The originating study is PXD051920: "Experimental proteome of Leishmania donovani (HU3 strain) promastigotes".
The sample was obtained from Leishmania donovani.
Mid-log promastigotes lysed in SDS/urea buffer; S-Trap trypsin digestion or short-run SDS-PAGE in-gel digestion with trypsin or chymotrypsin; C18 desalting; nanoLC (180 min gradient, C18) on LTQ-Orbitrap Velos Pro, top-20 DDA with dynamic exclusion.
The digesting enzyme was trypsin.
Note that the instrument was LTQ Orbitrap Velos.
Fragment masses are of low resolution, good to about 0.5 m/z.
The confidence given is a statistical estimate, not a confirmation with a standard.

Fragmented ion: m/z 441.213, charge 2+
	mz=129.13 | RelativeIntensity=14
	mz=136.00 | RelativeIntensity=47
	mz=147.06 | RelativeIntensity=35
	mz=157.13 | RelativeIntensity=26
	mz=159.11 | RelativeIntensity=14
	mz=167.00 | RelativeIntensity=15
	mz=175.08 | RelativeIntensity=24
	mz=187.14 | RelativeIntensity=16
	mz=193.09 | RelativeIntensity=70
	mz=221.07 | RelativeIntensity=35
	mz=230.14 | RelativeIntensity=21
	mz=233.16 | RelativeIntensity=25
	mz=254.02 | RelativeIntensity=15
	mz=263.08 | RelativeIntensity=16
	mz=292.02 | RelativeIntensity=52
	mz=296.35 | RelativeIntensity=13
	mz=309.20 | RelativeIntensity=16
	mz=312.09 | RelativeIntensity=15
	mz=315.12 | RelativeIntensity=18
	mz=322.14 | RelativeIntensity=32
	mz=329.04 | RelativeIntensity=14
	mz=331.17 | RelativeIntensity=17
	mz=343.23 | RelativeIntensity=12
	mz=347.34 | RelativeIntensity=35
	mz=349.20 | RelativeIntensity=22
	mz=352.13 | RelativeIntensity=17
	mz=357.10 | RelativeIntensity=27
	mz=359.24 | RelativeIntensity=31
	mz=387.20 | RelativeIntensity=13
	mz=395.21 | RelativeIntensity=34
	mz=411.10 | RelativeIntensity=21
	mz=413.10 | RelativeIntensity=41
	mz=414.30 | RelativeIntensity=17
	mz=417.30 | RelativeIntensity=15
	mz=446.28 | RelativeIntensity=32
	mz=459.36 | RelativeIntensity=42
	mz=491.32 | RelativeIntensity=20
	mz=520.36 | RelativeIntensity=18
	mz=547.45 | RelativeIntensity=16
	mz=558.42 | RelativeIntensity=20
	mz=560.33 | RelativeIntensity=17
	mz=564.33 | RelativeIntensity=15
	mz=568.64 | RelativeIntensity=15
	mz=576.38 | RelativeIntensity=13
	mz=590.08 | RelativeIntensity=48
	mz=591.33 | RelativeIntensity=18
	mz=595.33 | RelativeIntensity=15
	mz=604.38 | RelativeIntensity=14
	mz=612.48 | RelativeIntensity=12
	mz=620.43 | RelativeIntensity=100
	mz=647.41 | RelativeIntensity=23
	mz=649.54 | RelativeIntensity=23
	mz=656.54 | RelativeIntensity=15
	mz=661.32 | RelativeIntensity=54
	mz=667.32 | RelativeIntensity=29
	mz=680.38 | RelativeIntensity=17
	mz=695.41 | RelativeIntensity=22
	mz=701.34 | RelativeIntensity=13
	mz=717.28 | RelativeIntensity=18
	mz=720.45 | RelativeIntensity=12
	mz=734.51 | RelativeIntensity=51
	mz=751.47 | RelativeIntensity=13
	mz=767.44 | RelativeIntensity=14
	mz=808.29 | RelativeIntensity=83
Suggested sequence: GYAMHFR 99%
Calculated monoisotopic mass: 880.4014 Da
Intensity explained: 27%
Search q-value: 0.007
Order not fixed by the main ion series: G1-Y2
Peaks accounted for: 136.00 (imm(Y)), 175.08 (y1), 193.09 (a2), 221.07 (b2), 292.02 (b3), 322.14 (y2), 331.17 (y5++), 459.36 (y3), 560.33 (b5), 590.08 (y4), 661.32 (y5)